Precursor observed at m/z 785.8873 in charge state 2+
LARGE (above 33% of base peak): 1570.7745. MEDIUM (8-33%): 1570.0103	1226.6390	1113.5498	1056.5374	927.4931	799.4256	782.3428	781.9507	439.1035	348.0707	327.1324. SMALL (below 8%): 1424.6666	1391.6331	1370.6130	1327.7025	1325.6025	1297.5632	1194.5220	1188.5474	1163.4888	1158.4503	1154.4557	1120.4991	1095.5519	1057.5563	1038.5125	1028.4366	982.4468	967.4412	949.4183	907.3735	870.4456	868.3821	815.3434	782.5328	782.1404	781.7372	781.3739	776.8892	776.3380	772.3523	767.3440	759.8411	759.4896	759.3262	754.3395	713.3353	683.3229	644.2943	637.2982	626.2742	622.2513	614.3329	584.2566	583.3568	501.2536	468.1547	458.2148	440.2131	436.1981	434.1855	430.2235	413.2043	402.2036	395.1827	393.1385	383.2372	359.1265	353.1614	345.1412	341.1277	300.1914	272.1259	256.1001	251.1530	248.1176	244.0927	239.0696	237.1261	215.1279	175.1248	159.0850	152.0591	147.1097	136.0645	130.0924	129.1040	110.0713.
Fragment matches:
ion	m/z
y3	383.2372
y5	583.3568
y7	799.4256
y9	927.4931
y10	1056.5374
y11	1113.5498
y12	1226.6390
y13	1327.7025
b3	244.0927
b4	345.1412
b7	644.2943
b9	772.3523
b13	1188.5474
b14	1325.6025
b15	1424.6666
y1-H2O	129.1040
y10-H2O	1038.5125
y11-H2O	1095.5519
b4-H2O	327.1324
b5-H2O	440.2131
b7-H2O	626.2742
b9-H2O	754.3395
p-H2O²⁺	776.8892
p	1570.7745
H immonium	110.0713
Best hit: GDATLGEGASESLHVK
Match confidence: 99%
Close rivals: none close
Modified residues: none
Calculated monoisotopic mass: 1569.7635 Da
Precursor error: -2.2 ppm
Explained intensity: 53%
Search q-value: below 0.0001
Measured neutral mass: 1569.760 Da

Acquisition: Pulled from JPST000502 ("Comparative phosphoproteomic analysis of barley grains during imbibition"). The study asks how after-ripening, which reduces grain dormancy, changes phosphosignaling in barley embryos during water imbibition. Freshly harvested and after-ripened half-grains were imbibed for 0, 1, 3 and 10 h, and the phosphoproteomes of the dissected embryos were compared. Sample details: organism: Hordeum vulgare; strain: Golden Promise; material: embryo; extract: phosphopeptide enrichment (HAMMOC, titania). The digesting enzyme was trypsin. Acquisition was done on TripleTOF 5600.